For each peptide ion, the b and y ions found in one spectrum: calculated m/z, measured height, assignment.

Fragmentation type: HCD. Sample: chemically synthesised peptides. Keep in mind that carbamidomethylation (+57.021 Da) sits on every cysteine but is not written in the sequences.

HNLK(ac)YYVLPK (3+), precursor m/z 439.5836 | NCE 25
147.113 | 12% <y1>
244.166 | 100% <y2>
252.109 | 19% <b2>
268.153 | 32% <b4++>
310.194 | 9% <y5++>
349.685 | 7% <b5++>
357.250 | 42% <y3>
365.193 | 11% <b3>
391.726 | 4% <y6++>
431.216 | 2% <b6++>
456.318 | 56% <y4>
476.779 | 3% <y7++>
535.299 | 93% <b4>
619.381 | 71% <y5>
698.362 | 63% <b5>
782.445 | 53% <y6>
861.425 | 17% <b6>
960.494 | 5% <b7>

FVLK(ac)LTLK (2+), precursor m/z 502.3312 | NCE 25
147.113 | 4% <y1>
247.144 | 37% <b2>
260.197 | 3% <y2>
360.228 | 3% <b3>
361.245 | 4% <y3>
379.263 | 17% <y6++>
428.797 | 4% <y7++>
474.329 | 7% <y4>
530.334 | 2% <b4>
643.418 | 2% <b5>
644.434 | 18% <y5>
744.465 | 2% <b6>
757.518 | 100% <y6>
856.587 | 8% <y7>

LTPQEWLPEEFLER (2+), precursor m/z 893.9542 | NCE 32
175.119 | 5% <y1>
215.139 | 2% <b2>
304.162 | 2% <y2>
417.246 | 2% <y3>
460.230 | 1% <y7++>
564.314 | 5% <y4>
693.357 | 5% <y5>
755.372 | 2% <b6>
786.888 | 13% <y12++>
822.399 | 2% <y6>
868.456 | 1% <b7>
919.452 | 100% <y7>
1032.536 | 28% <y8>
1218.615 | 25% <y9>
1347.658 | 23% <y10>
1475.717 | 3% <y11>
1572.769 | 6% <y12>

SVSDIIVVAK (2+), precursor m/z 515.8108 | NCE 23
187.108 | 34% <b2>
218.150 | 2% <y2>
274.140 | 4% <b3>
317.218 | 3% <y3>
389.167 | 2% <b4>
416.287 | 4% <y4>
422.761 | 3% <y8++>
472.295 | 1% <y9++>
502.251 | 2% <b5>
529.371 | 8% <y5>
642.455 | 5% <y6>
757.482 | 8% <y7>
844.514 | 100% <y8>

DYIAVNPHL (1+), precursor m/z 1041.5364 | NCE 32
269.161 | 74% <y2>
279.098 | 24% <b2>
366.214 | 100% <y3>
392.182 | 44% <b3>
463.219 | 44% <b4>
480.257 | 17% <y4>
562.287 | 13% <b5>
579.325 | 10% <y5>
650.362 | 10% <y6>
676.330 | 3% <b6>
763.446 | 3% <y7>
773.383 | 3% <b7>
910.442 | 5% <b8>
926.509 | 2% <y8>

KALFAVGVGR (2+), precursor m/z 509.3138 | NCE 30
175.119 | 8% <y1>
200.139 | 17% <b2>
232.140 | 4% <y2>
313.223 | 16% <b3>
331.209 | 3% <y3>
388.230 | 28% <y4>
460.292 | 11% <b4>
487.299 | 32% <y5>
531.329 | 6% <b5>
558.336 | 68% <y6>
630.397 | 7% <b6>
705.404 | 99% <y7>
786.487 | 2% <b8>
818.488 | 96% <y8>
889.525 | 100% <y9>

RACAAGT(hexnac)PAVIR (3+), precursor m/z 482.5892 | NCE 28
175.119 | 100% <y1>
278.184 | 33% <y5++>
288.203 | 5% <y2>
387.271 | 7% <y3>
458.309 | 19% <y4>
459.213 | 10% <b4>
530.250 | 9% <b5>
555.361 | 82% <y5>
587.272 | 22% <b6>

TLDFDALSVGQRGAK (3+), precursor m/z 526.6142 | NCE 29
147.113 | 6% <y1>
215.139 | 16% <b2>
330.166 | 5% <b3>
401.730 | 4% <y8++>
458.272 | 3% <y9++>
493.791 | 11% <y10++>
551.304 | 12% <y11++>
616.353 | 17% <y6>
624.838 | 23% <y12++>
682.352 | 100% <y13++>
715.421 | 9% <y7>
738.894 | 10% <y14++>
802.453 | 27% <y8>
915.537 | 9% <y9>
986.574 | 2% <y10>
1101.601 | 3% <y11>

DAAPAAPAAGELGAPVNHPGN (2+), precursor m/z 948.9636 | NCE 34
133.061 | 2% <y1>
187.071 | 44% <b2>
258.108 | 43% <b3>
287.135 | 49% <y3>
355.161 | 84% <b4>
424.194 | 21% <y4>
426.198 | 93% <b5>
497.235 | 54% <b6>
538.237 | 22% <y5>
594.288 | 4% <b7>
665.325 | 10% <b8>
700.849 | 38% <y15++>
734.358 | 100% <y7>
736.362 | 14% <b9>
793.384 | 2% <b10>
805.395 | 16% <y8>
820.413 | 15% <y18++>
862.417 | 43% <y9>
975.501 | 21% <y10>
1104.543 | 5% <y11>
1161.565 | 26% <y12>
1232.602 | 13% <y13>
1303.639 | 6% <y14>
1400.692 | 47% <y15>
1471.729 | 3% <y16>